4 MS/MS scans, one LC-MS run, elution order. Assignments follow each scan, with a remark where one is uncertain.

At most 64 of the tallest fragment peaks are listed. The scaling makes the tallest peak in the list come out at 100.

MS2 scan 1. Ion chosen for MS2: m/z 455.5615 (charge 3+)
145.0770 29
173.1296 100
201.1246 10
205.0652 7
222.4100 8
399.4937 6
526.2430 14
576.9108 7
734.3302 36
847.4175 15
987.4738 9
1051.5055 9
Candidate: SIIGM[+15.9949]IDMFH[+57.0215]K (prob. 35%); alternatively something else (prob. 65%)
Peak labels:
m/z 734.3302: y5
m/z 847.4175: y6
m/z 526.2430: y8^2+
m/z 201.1246: b2
m/z 987.4738: y8-64
m/z 173.1296: a2
m/z 205.0652: int. GM[+15.9949]

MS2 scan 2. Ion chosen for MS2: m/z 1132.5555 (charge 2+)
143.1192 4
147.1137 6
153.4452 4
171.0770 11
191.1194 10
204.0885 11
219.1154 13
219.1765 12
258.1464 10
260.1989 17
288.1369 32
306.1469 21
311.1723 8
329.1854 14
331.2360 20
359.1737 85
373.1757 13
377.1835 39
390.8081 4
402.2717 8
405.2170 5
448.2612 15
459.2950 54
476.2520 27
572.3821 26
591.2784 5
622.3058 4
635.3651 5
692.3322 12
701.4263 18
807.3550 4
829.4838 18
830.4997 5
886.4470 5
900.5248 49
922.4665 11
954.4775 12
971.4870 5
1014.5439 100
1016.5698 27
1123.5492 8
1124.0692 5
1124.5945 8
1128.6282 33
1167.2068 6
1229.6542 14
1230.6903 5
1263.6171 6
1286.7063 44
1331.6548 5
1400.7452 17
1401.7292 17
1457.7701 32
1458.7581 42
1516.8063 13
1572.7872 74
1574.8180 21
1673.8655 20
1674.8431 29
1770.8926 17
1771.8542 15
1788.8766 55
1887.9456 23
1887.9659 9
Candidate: AFSAVDTDGNGTIN[+0.9840]AQELGAALK (prob. 98%)
Mods: deamidation on N14 | Backbone bonds with an ion: 19 of 22 | Organism: Homo sapiens | Order not fixed by the main ion series: A1-F2, G11-T12, I13-N14
Peak labels:
m/z 147.1137: y1
m/z 260.1989: y2
m/z 331.2360: y3
m/z 402.2717: y4
m/z 459.2950: y5
m/z 572.3821: y6
m/z 701.4263: y7
m/z 829.4838: y8
m/z 900.5248: y9
m/z 1128.6282: y11
m/z 1286.7063: y13
m/z 1400.7452: y14
m/z 1457.7701: y15
m/z 1572.7872: y16
m/z 1673.8655: y17
m/z 1788.8766: y18
m/z 1887.9456: y19
m/z 219.1154: b2
m/z 306.1469: b3
m/z 377.1835: b4
m/z 476.2520: b5
m/z 591.2784: b6
m/z 692.3322: b7
m/z 807.3550: b8
m/z 1770.8926: y18-18
m/z 1771.8542: y18-17
m/z 971.4870: y20-17^2+
m/z 288.1369: b3-18
m/z 359.1737: b4-18
m/z 191.1194: a2
m/z 448.2612: a5
m/z 1123.5492: precursor-18^2+
m/z 1124.0692: precursor-17^2+
m/z 258.1464: int. SAV
m/z 373.1757: int. SAVD
m/z 405.2170: int. FSAV

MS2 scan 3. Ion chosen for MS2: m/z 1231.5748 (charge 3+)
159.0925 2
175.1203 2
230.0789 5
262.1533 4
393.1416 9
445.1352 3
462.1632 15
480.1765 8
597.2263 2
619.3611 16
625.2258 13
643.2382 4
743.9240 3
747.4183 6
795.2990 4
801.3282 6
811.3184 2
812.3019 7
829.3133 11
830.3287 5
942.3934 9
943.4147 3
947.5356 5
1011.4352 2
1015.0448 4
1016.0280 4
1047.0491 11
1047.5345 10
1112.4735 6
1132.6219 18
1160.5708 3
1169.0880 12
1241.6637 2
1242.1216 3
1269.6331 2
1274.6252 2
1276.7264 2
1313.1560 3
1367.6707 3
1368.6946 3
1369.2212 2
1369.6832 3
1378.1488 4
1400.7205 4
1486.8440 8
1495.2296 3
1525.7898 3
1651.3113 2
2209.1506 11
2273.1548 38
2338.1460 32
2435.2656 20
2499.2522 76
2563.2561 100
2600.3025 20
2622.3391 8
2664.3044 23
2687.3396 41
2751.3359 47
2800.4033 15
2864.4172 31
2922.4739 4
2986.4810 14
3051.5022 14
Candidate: NDYSYWLSTPEPM[+15.9949]PM[+15.9949]SM[+15.9949]QP[+15.9949]LKGQSIQPFISR (prob. 35%); alternatively NDYSYWLSTPEPM[+15.9949]P[+15.9949]MSM[+15.9949]QP[+15.9949]LKGQSIQPFISR (prob. 15%); alternatively NDYSYWLSTPEP[+15.9949]MPM[+15.9949]SM[+15.9949]QP[+15.9949]LKGQSIQPFISR (prob. 10%); alternatively NDYSYWLSTPEPM[+15.9949]P[+15.9949]M[+15.9949]SMQP[+15.9949]LKGQSIQPFISR (prob. 5%); alternatively something else (prob. 35%)
The site of the modification is ambiguous.
Peak labels for the first candidate:
m/z 175.1203: y1
m/z 262.1533: y2
m/z 619.3611: y5
m/z 747.4183: y6
m/z 947.5356: y8
m/z 1132.6219: y10
m/z 1486.8440: y13
m/z 743.9240: y13^2+
m/z 1047.0491: y18^2+
m/z 1169.0880: y20^2+
m/z 2563.2561: y22
m/z 2664.3044: y23
m/z 2751.3359: y24
m/z 2864.4172: y25
m/z 230.0789: b2
m/z 393.1416: b3
m/z 480.1765: b4
m/z 643.2382: b5
m/z 829.3133: b6
m/z 942.3934: b7
m/z 1015.0448: y18-64^2+
m/z 2273.1548: y20-64
m/z 1160.5708: y20-17^2+
m/z 2499.2522: y22-64
m/z 2600.3025: y23-64
m/z 2687.3396: y24-64
m/z 1367.6707: y24-17^2+
m/z 462.1632: b4-18
m/z 625.2258: b5-18
m/z 811.3184: b6-18
m/z 812.3019: b6-17
m/z 1011.4352: b8-18
m/z 1112.4735: b9-18
m/z 801.3282: a6
m/z 159.0925: Imm-W

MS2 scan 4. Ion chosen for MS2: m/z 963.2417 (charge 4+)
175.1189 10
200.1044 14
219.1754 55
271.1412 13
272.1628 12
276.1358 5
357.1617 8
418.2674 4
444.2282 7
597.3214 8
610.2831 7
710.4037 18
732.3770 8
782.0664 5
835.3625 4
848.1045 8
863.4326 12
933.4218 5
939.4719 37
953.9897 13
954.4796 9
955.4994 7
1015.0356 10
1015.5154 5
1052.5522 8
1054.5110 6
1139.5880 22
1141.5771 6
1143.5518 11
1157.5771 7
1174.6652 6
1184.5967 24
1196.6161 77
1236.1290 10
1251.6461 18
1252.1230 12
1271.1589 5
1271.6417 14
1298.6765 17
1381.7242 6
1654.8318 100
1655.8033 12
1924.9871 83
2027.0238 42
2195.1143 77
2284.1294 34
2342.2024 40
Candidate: [+57.0215]-YSLTYIYTGLSKHVEDVPAFQALGSLNDLQFFR (prob. 15%); alternatively YSLTYIYTGLSKH[+57.0215]VEDVPAFQALGSLNDLQFFR (prob. 10%); alternatively something else (prob. 75%)
The site of the modification is ambiguous.
Peak labels for the first candidate:
m/z 175.1189: y1
m/z 597.3214: y4
m/z 710.4037: y5
m/z 939.4719: y7
m/z 1052.5522: y8
m/z 1139.5880: y9
m/z 1196.6161: y10
m/z 2027.0238: b17
m/z 2195.1143: b19
m/z 732.3770: b19^3+
m/z 2342.2024: b20
m/z 1271.1589: b22^2+
m/z 272.1628: int. TGL
m/z 444.2282: int. PAFQ

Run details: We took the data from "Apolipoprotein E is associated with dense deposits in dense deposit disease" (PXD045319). The sample was prepared from Homo sapiens. Sample conditions: material: laser-microdissected glomeruli (FFPE kidney biopsy); clinical group: C3 glomerulonephritis. The peptides come from proteins digested with trypsin.